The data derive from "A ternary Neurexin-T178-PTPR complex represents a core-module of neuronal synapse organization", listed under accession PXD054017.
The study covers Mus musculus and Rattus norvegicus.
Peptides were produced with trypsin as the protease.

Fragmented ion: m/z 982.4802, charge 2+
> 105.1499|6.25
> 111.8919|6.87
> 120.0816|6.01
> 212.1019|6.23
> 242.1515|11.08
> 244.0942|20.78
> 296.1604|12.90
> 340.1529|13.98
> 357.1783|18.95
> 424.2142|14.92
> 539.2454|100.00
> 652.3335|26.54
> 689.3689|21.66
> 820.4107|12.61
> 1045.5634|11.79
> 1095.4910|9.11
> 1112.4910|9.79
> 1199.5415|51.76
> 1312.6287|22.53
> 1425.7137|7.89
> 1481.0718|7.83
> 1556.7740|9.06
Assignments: 242.1515 int LQ | 244.0942 int QD | 296.1604 b3 | 357.1783 int LQD | 424.2142 b4 | 539.2454 b5 | 652.3335 b6 | 689.3689 y6 | 820.4107 y7 | 1095.4910 y9-17 | 1199.5415 y10 | 1312.6287 y11 | 1425.7137 y12
Peptide: [-17.0265]-QALQDLLSEYMNNTGRK
Reliability: 90%
Modifications: cyclisation to pyroglutamate on the N-terminus
Molecular formula: C83H134N24O29S
Calculated monoisotopic mass: 1962.9469 Da
Mass error: -0.5 ppm
Backbone bonds with an ion: 7 of 16
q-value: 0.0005
Residues whose order the peaks leave open: Q1-L3, S8-Y10, N12-K17